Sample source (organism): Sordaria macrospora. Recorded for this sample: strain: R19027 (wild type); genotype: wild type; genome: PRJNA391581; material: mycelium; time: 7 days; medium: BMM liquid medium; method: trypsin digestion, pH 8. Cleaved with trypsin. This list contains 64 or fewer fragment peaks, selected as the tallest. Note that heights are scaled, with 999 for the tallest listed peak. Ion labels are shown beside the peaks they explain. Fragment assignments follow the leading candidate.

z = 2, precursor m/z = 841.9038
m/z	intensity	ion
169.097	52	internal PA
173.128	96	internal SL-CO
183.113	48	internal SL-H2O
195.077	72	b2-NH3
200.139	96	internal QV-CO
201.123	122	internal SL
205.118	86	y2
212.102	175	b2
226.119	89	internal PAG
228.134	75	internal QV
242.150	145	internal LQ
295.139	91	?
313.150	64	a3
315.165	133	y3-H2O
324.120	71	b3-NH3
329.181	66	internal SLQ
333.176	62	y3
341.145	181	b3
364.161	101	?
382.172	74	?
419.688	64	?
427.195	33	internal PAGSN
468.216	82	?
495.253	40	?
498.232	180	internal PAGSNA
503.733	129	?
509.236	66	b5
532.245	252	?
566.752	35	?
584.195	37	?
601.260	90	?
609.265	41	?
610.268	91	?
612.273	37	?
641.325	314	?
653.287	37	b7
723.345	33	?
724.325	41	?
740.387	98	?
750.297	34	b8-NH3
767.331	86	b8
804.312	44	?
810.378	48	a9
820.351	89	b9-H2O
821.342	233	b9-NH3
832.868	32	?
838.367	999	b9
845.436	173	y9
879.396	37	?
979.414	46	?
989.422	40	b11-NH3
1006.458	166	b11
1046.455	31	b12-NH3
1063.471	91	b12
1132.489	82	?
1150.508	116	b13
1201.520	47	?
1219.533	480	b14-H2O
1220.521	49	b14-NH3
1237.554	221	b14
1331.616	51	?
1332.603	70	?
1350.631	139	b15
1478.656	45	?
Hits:
1) NPEPAGSNAPAGSSLQVS	almost certain
Mass error: +1.4 ppm; Backbone bonds with an ion: 12 of 17; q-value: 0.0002; Protein: Putative signalling cascade component (pro40, Q6KCN9); Residues: 393-410; Measured neutral mass: 1681.793 Da; Specificity: one end was not made by the enzyme; Residues whose order the peaks leave open: N1-P2, P4-A5, G6-S7, P10-A11, V17-S18